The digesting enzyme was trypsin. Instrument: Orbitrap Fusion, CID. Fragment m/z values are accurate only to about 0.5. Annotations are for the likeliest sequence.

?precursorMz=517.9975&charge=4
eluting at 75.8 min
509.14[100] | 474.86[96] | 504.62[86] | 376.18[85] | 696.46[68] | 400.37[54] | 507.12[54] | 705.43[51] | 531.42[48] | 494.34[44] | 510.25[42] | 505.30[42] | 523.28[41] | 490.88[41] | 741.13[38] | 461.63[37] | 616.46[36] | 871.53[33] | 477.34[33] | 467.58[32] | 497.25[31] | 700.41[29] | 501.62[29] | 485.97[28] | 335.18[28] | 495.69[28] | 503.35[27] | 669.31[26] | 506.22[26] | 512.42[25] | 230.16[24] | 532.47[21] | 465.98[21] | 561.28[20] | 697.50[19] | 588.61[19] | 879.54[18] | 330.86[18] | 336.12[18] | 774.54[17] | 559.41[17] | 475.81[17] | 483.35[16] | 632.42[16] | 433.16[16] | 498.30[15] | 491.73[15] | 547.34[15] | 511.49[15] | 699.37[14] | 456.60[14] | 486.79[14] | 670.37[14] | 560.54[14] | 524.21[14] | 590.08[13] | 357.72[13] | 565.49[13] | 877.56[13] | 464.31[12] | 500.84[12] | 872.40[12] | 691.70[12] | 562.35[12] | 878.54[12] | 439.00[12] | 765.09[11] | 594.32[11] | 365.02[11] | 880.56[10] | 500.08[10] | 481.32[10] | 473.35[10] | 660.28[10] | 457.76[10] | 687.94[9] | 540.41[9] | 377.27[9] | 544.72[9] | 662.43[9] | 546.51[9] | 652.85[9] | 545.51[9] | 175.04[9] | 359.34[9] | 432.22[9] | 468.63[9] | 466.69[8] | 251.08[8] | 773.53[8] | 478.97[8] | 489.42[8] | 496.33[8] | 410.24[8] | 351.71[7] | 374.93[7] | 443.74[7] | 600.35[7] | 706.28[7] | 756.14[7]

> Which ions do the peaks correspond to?
175.04 is y1; 376.18 is y3; 377.27 is y3 iso1; 400.37 is y11(3+); 467.58 is y13(3+); 474.86 is y9(2+); 523.28 is y4; 524.21 is y4 iso1; 531.42 is y10(2+); 540.41 is b2; 590.08 is b8(2+); 660.28 is y5; 669.31 is b3; 670.37 is b3 iso1; 705.43 is b11(2+); 871.53 is b5; 872.40 is b5 iso1

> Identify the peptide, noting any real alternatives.
[+229.1629]-YFESDHLGSGSHFSNR (prob. 99%)

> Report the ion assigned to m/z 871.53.
The ion b5 accounts for m/z 871.53: the first 5 residues (YFESD), charge 1+.

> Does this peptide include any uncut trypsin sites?
No.